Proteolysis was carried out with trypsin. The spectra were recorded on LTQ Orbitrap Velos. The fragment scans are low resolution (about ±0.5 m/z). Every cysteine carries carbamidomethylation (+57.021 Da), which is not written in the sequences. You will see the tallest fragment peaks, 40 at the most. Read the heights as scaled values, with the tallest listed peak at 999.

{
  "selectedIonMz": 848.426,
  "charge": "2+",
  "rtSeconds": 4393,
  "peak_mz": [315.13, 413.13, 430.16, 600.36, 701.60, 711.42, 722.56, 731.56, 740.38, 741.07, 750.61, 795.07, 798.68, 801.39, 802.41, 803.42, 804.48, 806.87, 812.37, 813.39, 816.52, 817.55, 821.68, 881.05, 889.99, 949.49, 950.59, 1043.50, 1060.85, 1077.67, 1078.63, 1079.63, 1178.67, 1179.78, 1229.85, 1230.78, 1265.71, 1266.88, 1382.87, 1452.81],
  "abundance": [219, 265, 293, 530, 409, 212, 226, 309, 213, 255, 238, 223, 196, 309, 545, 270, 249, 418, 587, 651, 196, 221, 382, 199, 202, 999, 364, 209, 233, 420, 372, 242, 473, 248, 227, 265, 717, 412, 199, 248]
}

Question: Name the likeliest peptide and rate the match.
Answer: SETLSTQFTTGLDAPK (prob. 99%)

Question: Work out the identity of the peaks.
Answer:
ion	m/z
y3+	315.13
b4-H2O+ or y4-NH3+	413.13
y4+	430.16
y6+	600.36
y7+	701.60
y14++	740.38
y8+	802.41
y8+ 13C	803.42
y9+	949.49
y9+ 13C	950.59
y10+	1077.67
y11+	1178.67
y11+ 13C	1179.78
y12+	1265.71
y12+ 13C	1266.88
b14+	1452.81

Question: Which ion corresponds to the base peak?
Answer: The m/z 949.49 peak is y9+, meaning the last 9 residues (FTTGLDAPK), charge 1+.

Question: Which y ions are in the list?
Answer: y3, y4, y6, y7, y8, y9, y10, y11, y12 and y14.